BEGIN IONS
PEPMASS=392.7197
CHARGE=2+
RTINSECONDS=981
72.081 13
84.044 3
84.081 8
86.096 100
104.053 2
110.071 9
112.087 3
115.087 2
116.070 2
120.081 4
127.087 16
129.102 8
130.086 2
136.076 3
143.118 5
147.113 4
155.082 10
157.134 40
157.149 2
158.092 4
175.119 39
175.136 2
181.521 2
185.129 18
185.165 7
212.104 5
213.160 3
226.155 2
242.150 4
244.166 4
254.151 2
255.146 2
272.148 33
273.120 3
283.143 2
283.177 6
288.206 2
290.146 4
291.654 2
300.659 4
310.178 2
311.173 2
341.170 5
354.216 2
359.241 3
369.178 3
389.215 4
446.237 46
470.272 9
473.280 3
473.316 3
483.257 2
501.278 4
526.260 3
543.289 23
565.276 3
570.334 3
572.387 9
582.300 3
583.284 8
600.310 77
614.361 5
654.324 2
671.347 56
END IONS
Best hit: LAGPGVDR
Confidence: confident
Lower-ranked matches: nothing close
Modified residues: none
Chemical formula: C33H57N11O11
Calculated monoisotopic mass: 783.4239 Da
Error: +1.2 ppm
Intensity explained: 79%
Backbone bonds with an ion: 7 of 7
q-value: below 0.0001
From protein: NUP210 Ig-like domain-containing protein (TGME49_297745, S8GJZ6)
Taxon: Toxoplasma gondii
Fragment assignments:
  72.081 imm(V)
  86.096 imm(L/I)
  112.087 imm(R-NH3)
  127.087 GP-CO internal
  155.082 GP internal
  157.134 a2
  158.092 y1-NH3
  175.119 y1
  185.129 b2
  212.104 GPG internal
  242.150 b3
  254.151 PGV internal
  272.148 y5(2+)
  273.120 y2-NH3
  290.146 y2
  291.654 y6-H2O(2+)
  300.659 y6(2+)
  311.173 GPGV internal
  369.178 PGVD internal
  389.215 y3
  446.237 y4
  526.260 y5-NH3
  543.289 y5
  582.300 y6-H2O
  583.284 y6-NH3
  600.310 y6
  654.324 y7-NH3
  671.347 y7

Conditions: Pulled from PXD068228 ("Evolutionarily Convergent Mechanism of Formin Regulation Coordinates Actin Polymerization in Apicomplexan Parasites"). The sample material stems from Toxoplasma gondii ME49. Conditions of this sample: strain: ME49; extract: in-gel tryptic digest. The peptides come from proteins digested with trypsin. These spectra were measured on Orbitrap Eclipse.